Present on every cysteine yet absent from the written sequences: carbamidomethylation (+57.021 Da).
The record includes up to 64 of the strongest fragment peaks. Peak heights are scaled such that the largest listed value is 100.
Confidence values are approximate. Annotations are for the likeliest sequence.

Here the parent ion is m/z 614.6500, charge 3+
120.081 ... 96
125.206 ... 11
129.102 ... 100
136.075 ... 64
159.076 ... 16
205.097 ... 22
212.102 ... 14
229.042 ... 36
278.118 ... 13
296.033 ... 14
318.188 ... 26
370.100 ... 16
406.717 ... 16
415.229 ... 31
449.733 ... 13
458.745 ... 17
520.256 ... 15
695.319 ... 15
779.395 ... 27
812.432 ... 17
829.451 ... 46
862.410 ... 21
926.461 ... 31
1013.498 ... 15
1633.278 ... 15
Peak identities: {"y8": 829.451, "y8++": 415.229, "y9++": 458.745, "b7": 779.395, "b8": 926.461, "b9": 1013.498, "y8-NH3": 812.432, "y8-NH3++": 406.717, "internal TG": 159.076, "internal PN": 212.102, "Imm-F": 120.081}
Sequence: KLTFDSSFSPNTGKKNA
Confidence in the match: 60%
Other contenders: nothing close
Measured neutral mass: 1840.928 Da

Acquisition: Source species: Homo sapiens. Sample details: material: frontal cortex; clinical group: Alzheimer's disease. Proteins were digested with Lys-N. How were the spectra acquired? On Orbitrap Eclipse, using HCD.